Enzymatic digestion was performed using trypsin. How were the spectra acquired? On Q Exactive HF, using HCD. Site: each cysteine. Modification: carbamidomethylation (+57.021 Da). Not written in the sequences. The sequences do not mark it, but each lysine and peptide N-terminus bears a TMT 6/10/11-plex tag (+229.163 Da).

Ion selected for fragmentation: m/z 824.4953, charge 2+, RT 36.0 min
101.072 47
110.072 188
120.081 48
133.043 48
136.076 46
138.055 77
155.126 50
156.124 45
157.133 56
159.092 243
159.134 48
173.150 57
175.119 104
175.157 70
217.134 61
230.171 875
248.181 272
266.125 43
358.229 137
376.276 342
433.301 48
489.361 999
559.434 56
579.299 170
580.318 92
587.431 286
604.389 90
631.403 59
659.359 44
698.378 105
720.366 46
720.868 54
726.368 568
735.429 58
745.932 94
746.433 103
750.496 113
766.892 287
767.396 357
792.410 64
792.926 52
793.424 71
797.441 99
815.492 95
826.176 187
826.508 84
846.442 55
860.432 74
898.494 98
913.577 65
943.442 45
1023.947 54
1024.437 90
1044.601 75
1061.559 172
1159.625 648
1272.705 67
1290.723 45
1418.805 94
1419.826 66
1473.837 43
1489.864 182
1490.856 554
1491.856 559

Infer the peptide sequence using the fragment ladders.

Precursor neutral mass is 1646.976 Da (m/z 824.4953, charge state 2+).

We read the y series from the C-terminus, starting from water plus a proton (19.018):
y1 376.276: +357.258 = K(+229.16)
y2 489.361: +113.085 = L/I
y3 604.389: +115.028 = D
y4 735.429: +131.040 = M
y5 898.494: +163.065 = Y
y6 1061.559: +163.065 = Y
Intact peptide (MH+) less the final y ion: 586.42 = K(+229.16) with the terminal +229.16

b series, N-terminal end first, starting from the mass of a proton (1.007):
b1 587.431: +586.424 = K(+229.16) with the terminal +229.16
b2 750.496: +163.065 = Y
b4 1044.601: +294.105 = possibly F + M(+15.99), or M + Y (order not shown)
b5 1159.625: +115.024 = D
b6 1272.705: +113.080 = L/I
Remaining mass between the last b ion and MH+ - H2O: 357.27 = K(+229.16)

With a calculated mass of 1646.967 Da, KYYMDLK is the matched peptide. The ladders do not distinguish L from I.

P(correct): 99%
Assigned peaks:
mz,ion
136.076,Y immonium
230.171,intact tag
376.276,y1
489.361,y2
559.434,a1
580.318,b5(2+)
587.431,b1
604.389,y3
735.429,y4
750.496,b2
815.492,p-18(2+)
898.494,y5
1044.601,b4
1061.559,y6
1159.625,b5
1272.705,b6